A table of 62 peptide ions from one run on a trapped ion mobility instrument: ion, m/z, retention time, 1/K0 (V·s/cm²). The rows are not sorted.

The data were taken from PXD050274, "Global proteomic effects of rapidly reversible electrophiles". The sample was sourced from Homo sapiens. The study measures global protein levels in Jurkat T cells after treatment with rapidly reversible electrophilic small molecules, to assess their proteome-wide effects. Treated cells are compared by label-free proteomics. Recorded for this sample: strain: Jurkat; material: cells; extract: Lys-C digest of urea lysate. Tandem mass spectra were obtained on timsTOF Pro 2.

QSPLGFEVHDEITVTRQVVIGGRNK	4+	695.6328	32.9	0.916
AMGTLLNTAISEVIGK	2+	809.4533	48.4	1.078
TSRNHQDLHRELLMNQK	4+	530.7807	17.7	0.829
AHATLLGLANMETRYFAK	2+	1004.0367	37.2	1.267
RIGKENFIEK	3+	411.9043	18.2	0.748
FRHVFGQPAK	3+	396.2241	17.6	0.776
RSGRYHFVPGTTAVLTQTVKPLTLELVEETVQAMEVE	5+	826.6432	50.7	1.098
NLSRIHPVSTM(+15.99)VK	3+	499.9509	19.1	0.850
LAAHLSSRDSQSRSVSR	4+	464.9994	14.4	0.766
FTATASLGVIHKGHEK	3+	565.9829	21.3	0.874
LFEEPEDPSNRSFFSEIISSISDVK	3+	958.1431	52.3	1.037
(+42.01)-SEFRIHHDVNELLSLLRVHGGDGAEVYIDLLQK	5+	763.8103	48.9	1.007
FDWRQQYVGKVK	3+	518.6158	26.7	0.811
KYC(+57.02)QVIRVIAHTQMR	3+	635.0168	24.5	0.920
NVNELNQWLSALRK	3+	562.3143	41.1	0.821
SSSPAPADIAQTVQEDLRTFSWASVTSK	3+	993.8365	49.9	1.042
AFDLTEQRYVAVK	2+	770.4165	29.7	1.087
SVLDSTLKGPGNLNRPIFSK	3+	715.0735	32.5	0.922
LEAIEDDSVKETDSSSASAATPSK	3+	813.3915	22.7	1.051
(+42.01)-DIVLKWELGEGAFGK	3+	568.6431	42.6	0.797
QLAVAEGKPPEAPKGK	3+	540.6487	18.9	0.858
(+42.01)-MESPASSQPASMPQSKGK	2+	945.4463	23.1	1.137
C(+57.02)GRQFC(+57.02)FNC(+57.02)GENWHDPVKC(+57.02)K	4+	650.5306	26.0	0.879
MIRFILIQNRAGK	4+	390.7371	30.7	0.741
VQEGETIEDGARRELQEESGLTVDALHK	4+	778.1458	33.8	1.007
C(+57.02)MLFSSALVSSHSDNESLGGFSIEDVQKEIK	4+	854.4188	42.4	1.124
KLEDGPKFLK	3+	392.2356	22.0	0.762
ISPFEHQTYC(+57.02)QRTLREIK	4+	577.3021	24.7	0.842
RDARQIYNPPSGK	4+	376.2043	17.1	0.754
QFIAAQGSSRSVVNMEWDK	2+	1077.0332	31.8	1.250
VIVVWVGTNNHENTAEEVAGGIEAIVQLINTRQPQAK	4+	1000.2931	54.7	1.174
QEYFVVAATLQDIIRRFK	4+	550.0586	51.1	0.803
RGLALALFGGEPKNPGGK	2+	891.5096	31.3	1.122
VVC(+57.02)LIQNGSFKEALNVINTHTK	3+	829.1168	39.2	1.065
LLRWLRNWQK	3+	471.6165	30.0	0.754
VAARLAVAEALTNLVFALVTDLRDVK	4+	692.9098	56.7	0.961
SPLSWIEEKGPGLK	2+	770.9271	31.8	1.062
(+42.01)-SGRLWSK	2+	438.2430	24.0	0.795
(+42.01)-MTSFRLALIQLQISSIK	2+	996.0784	52.5	1.263
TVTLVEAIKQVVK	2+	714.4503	39.9	1.066
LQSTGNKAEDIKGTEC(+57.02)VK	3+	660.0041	17.1	0.923
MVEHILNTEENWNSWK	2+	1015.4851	34.1	1.166
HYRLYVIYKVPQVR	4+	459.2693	28.8	0.817
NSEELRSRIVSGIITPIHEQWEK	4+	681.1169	34.4	0.933
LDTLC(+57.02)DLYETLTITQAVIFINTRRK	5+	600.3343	54.8	0.824
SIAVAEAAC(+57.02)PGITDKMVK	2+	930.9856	29.3	1.196
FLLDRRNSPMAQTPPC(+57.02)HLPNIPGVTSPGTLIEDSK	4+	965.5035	38.8	0.997
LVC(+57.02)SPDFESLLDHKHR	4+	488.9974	31.2	0.808
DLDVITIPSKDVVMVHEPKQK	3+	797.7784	32.6	1.048
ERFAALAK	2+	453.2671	28.9	0.826
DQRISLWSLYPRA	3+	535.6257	40.2	0.805
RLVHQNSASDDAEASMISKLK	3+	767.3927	25.0	1.021
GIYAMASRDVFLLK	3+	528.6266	37.9	0.816
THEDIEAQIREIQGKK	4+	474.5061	25.5	0.744
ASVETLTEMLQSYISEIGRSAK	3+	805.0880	54.9	1.036
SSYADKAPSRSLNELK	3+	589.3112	21.0	0.902
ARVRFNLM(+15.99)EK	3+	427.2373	20.2	0.722
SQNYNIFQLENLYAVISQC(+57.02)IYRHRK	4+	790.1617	47.6	0.954
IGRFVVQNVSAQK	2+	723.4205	24.1	1.009
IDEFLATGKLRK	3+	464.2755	24.8	0.759
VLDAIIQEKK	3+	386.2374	24.8	0.726
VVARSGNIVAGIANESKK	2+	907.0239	22.9	1.136